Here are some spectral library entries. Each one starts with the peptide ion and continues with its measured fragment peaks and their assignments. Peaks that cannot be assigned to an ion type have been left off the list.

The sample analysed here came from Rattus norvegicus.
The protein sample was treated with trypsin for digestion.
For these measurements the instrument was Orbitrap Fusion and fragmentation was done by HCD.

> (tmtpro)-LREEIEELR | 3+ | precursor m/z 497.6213
157.108	3	y1-H2O
158.092	21	y1-NH3
175.119	70	y1
215.139	5	int EI-CO
241.082	4	int EE-H2O
243.134	5	int EI
259.092	7	int EE
271.176	16	y2-NH3
287.703	6	b2 2+
288.203	100	y2
305.214	7	intact tag
343.711	3	b3-NH3 2+
354.166	3	int EEI-H2O
372.176	4	int EEI
390.303	4	a1
416.746	14	b4 2+
417.246	20	y3
418.298	13	b1
473.288	6	b5 2+
528.277	4	y4-H2O
528.769	3	y8-NH3 2+
537.809	21	b6 2+
546.288	19	y4
557.373	10	b2-NH3
602.330	24	b7 2+
659.371	17	y5
686.415	10	b3-NH3
770.403	4	y6-H2O
788.414	10	y6
815.457	8	b4-NH3
899.446	5	y7-H2O
917.456	13	y7
1056.529	7	y8-NH3
Estimated probability: 99%

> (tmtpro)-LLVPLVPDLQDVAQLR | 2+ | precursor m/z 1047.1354
158.092	2	y1-NH3
175.119	12	y1
183.149	4	int PL-CO
211.144	6	int PL
213.087	3	int PD
271.176	2	y2-NH3
288.203	2	y2
305.214	17	intact tag
310.213	4	int LVP
326.171	4	int PDL
357.177	2	int DLQ
390.303	28	a1
416.262	2	y3
418.298	85	b1
454.229	3	int PDLQ
470.272	2	y4-NH3
487.298	3	y4
503.388	8	a2
531.382	100	b2
569.256	9	int PDLQD
586.367	34	y5
602.456	12	a3
630.450	67	b3
668.326	4	int PDLQDV
684.367	2	y6-NH3
701.394	3	y6
727.502	2	b4
840.588	8	b5
939.655	5	b6
940.658	5	b6 M+1
942.535	27	y8
943.539	29	y8 M+1
1137.591	2	y10-NH3
1138.595	2	y10-NH3 M+1
1154.615	15	y10
1463.820	28	y13
1562.891	4	y14
1675.972	2	y15
Estimated probability: 99%

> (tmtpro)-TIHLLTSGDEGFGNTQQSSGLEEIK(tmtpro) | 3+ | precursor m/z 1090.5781
216.098	6	int NT
230.113	6	int TQ
257.124	6	int QQ
305.214	13	intact tag
328.706	43	b3 2+
385.248	27	b4 2+
406.262	28	b1
441.790	12	b5 2+
451.320	100	y1
483.309	11	b6-H2O 2+
491.351	6	a2
492.314	6	b6 2+
501.336	6	b2-H2O
519.346	41	b2
564.404	33	y2
621.854	28	b9 2+
628.410	13	a3
656.405	54	b3
675.435	6	y3-H2O
686.375	13	b10 2+
693.446	36	y3
714.886	23	b11 2+
741.492	8	a4
769.488	39	b4
788.420	10	b12 2+
804.477	6	y4-H2O
816.930	8	b13 2+
817.432	8	b13 2+ M+1
822.488	28	y4
873.950	13	b14 2+
882.572	33	b5
915.971	10	b15-NH3 2+
924.480	7	b15 2+
935.572	10	y5
965.611	7	b6-H2O
983.620	9	b6
988.505	5	b16 2+
992.594	23	y6
1079.625	16	y7
1166.657	20	y8
1242.700	13	b9
1277.694	6	y9-NH3
1294.718	5	y9
Estimated probability: 99%

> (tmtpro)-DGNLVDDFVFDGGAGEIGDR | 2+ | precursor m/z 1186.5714
120.081	4	immonium F
157.108	2	y1-H2O
158.092	4	y1-NH3
175.119	38	y1
258.109	2	int AGE
273.119	3	y2-NH3
305.215	9	intact tag
330.141	5	y3-NH3
347.168	7	y3
420.242	31	b1
443.225	4	y4-NH3
460.252	17	y4
477.263	5	b2
563.311	5	a3
591.306	25	b3
646.316	4	y6
676.395	13	a4
704.390	23	b4
717.351	2	y7
774.374	4	y8
775.464	3	a5
803.459	12	b5
813.385	3	y9-H2O
814.371	3	y9-NH3
831.396	100	y9
918.486	11	b6
946.423	7	y10
1033.513	16	b7
1093.491	9	y11
1177.566	2	precursor-H2O 2+
1178.064	3	precursor-NH3 2+
1180.582	6	b8
1192.559	4	y12
1279.649	5	b9
1339.629	19	y13
1454.655	13	y14
1541.748	2	b11
1569.682	5	y15
1668.751	3	y16
1952.901	4	y19
Estimated probability: 99%

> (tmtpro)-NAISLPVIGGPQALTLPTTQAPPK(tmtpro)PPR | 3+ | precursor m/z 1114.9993
169.133	13	int PV-CO
175.119	11	y1
197.128	10	int PV
226.118	31	int PQ
283.140	12	int GPQ
297.156	20	int PQA
305.215	18	intact tag
340.161	10	int GGPQ
354.177	6	int GPQA
369.224	24	y3
419.257	13	b1
490.294	29	b2
498.320	12	y6 2+
603.378	45	b3
672.400	25	b4-H2O
690.411	56	b4
747.441	18	y11 2+
775.500	12	a5
785.484	32	b5-H2O
803.495	100	b5
898.579	9	y5
978.605	9	y6-NH3
995.632	53	y6
999.615	40	b7
1066.669	14	y7
1112.700	27	b8
1169.720	15	b9
1194.727	9	y8
1226.741	17	b10
1295.778	6	y9
1493.875	64	y11
1606.959	6	y12
1607.961	8	y12 M+1
1708.006	9	y13
Estimated probability: 99%

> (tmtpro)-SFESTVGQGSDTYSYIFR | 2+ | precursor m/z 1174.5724
120.081	8	immonium F
136.076	21	immonium Y
175.119	40	y1
305.161	17	y2-NH3
305.215	43	intact tag
322.188	8	y2
364.187	8	int SYI
364.252	13	a1
392.247	47	b1
418.245	11	y3-NH3
511.320	15	a2
539.315	18	b2
598.334	14	y4
640.362	15	a3
668.358	47	b3
685.367	14	y5
727.393	7	a4
755.390	36	b4
828.440	9	a5
838.428	19	b5-H2O
848.432	14	y6
856.437	49	b5
927.510	10	a6
937.495	12	b6-H2O
949.477	100	y7
955.504	24	b6
1064.504	8	y8
1140.586	10	b8
1165.567	12	precursor-H2O 2+
1208.558	24	y10
1393.639	45	y12
1492.708	8	y13
1593.755	10	y14
1680.787	20	y15
Estimated probability: 99%